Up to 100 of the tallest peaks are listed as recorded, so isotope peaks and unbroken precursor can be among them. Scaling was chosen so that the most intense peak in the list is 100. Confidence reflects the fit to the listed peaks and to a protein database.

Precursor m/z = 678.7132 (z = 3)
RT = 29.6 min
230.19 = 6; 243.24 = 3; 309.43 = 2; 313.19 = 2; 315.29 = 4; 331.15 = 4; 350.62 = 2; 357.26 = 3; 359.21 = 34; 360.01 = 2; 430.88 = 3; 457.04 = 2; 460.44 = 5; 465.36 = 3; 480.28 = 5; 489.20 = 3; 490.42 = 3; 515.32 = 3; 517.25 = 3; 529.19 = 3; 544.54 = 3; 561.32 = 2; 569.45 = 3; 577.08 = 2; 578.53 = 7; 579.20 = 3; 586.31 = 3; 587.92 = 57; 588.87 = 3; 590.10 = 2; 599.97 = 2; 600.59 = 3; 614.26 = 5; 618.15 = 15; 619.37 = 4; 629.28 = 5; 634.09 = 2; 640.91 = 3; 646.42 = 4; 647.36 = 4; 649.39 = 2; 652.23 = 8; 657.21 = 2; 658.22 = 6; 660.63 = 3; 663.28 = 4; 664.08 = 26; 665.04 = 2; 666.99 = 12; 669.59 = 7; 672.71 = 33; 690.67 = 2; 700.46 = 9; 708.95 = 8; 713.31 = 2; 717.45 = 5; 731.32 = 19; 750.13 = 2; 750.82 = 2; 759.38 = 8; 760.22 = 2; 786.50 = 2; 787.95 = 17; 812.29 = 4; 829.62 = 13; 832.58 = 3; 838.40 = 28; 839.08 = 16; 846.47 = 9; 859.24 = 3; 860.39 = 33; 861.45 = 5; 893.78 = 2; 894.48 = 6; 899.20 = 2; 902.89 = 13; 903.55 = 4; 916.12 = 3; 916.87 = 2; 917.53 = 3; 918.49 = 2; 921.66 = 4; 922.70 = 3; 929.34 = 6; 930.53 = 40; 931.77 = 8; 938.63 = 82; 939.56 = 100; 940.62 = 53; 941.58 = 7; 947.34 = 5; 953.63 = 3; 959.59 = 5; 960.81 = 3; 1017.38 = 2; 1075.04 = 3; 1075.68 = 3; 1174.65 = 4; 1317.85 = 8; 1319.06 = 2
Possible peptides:
- (+229.16)-ETGTLESQLEANK(+229.16)R (near certain)
Molecular formula: C80[13C]8H150N22[15N]2O30 | Calculated mass: 2033.1159 Da | Error: +0.9 ppm | Intensity explained: 39% | Backbone bonds with an ion: 11 of 13 | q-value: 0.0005 | Measured neutral mass: 2033.118 Da | Order not shown by the fragments: S7-Q8, N12-K13
Assigned peaks: 331.15 [a1], 359.21 [b1], 489.20 [a3], 515.32 [y2-NH3], 517.25 [b3], 587.92 [y8^2+], 618.15 [b4], 646.42 [y3], 672.71 [precursor-H2O^3+], 708.95 [y10^2+], 717.45 [y4], 731.32 [b5], 759.38 [y11^2+], 787.95 [y12^2+], 829.62 [y13-H2O^2+], 838.40 [y13^2+], 846.47 [y5], 860.39 [b6], 861.45 [b6 13C], 930.53 [b13^2+], 959.59 [y6], 1174.65 [y8]

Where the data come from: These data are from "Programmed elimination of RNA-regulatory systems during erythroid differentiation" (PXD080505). Species in the dataset: Homo sapiens and Mus musculus. The study asks how the CTLH (GID) ubiquitin ligase complex, directed by YPEL5, eliminates RNA-regulatory proteins during late erythropoiesis. These runs are the 12 basic reversed-phase fractions of one TMT-multiplexed proteomics experiment on sorted blood reticulocytes, apparently comparing mice deficient in UBE2H or MAEA (CTLH pathway components) with controls. Protein digestion was performed with trypsin. Fragmentation method: CID. Low-resolution MS/MS; allow 0.5 m/z on fragment masses.